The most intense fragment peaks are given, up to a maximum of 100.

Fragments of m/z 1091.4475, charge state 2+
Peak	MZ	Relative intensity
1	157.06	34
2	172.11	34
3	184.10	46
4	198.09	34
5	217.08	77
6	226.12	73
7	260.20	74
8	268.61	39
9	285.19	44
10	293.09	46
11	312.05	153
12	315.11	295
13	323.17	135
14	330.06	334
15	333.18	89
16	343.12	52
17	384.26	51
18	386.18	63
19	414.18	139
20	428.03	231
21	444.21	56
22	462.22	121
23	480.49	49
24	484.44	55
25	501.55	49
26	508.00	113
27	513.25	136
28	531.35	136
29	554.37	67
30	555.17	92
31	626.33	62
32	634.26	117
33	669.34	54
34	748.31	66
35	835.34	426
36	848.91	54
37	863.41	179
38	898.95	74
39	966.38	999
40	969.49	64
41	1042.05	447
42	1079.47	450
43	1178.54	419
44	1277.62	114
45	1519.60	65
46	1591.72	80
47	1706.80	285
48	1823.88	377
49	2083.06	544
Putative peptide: SGTDDDPGC[Carbamidomethyl]VVIMSNGDEGEK
Confidence: firm, 99%
Competing matches: n/a
Modifications: carbamidomethylation on C9
Calculated monoisotopic mass: 2180.8838 Da
Order taken from the database: S1-D6, P7-V10, N15-D17, G19-K21
What each peak is: 315.11 is int. PGC[Carbamidomethyl], 333.18 is y3, 343.12 is b4-H2O, 414.18 is int. PGC[Carbamidomethyl]V, 444.21 is y4-H2O, 462.22 is y4, 513.25 is int. PGC[Carbamidomethyl]VV, 626.33 is int. PGC[Carbamidomethyl]VVI, 748.31 is y7, 835.34 is y8, 966.38 is y9, 1079.47 is y10, 1178.54 is y11, 1591.72 is y15

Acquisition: Runs appear to be phosphoproteomic analyses (HAMMOC phosphopeptide enrichment) of Klebsiella pneumoniae and a magA-related sample. Digestion was done with trypsin.